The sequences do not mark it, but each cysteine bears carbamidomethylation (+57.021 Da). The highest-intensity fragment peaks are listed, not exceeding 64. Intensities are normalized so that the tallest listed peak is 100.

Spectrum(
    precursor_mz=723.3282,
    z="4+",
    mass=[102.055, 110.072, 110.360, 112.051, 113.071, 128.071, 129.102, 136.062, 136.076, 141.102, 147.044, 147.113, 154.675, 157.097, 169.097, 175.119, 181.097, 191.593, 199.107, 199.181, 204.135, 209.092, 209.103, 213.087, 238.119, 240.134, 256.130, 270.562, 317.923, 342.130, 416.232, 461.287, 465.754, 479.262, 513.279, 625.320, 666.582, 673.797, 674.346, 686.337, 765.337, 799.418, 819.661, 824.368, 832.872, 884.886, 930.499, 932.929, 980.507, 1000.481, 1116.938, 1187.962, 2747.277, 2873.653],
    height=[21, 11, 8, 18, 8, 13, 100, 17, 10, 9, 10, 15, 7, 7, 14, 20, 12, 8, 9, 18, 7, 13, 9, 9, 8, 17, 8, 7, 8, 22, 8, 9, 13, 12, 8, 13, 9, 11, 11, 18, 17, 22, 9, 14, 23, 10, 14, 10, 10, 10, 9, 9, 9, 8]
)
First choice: no reliable match

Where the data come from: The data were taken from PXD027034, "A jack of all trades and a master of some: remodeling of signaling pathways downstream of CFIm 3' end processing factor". Taxon: Homo sapiens. The study examines the signalling pathways downstream of the mammalian 3' end processing factor CFIm. Human cell lines with siRNA knockdown or stable overexpression of CFIm25 (NUDT21) or CFIm68 (CPSF6) were profiled by multi-omics, including TMT-labelled proteome and phosphoproteome analysis. These runs are phosphopeptide-enriched TMT pools that each combine several conditions. The mass spectrometer was Q Exactive HF.